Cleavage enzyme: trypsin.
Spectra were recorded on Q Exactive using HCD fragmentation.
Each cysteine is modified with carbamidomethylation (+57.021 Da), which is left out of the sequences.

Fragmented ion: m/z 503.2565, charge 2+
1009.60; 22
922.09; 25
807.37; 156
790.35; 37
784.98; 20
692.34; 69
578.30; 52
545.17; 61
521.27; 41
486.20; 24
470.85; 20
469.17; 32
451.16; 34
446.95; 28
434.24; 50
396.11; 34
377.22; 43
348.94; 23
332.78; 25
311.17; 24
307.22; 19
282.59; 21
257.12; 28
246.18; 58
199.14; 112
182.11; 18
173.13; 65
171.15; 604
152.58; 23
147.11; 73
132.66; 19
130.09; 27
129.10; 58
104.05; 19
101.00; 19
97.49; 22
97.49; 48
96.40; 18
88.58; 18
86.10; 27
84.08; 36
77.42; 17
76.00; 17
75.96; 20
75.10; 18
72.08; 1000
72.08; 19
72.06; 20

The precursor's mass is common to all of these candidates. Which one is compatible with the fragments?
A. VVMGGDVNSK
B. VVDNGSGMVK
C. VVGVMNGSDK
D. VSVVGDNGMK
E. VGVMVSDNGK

B, namely VVDNGSGMVK.

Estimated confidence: 99%
Marked peaks: imm V = 72.08, imm K-NH3 = 84.08, imm M = 104.05, y(1)-H2O = 129.10, y(1)-NH3 = 130.09, y(1) = 147.11, a(2) = 171.15, b(2) = 199.14, y(2) = 246.18, y(3) = 377.22, y(4) = 434.24, y(5) = 521.27, y(6) = 578.30, y(7) = 692.34, y(8) = 807.37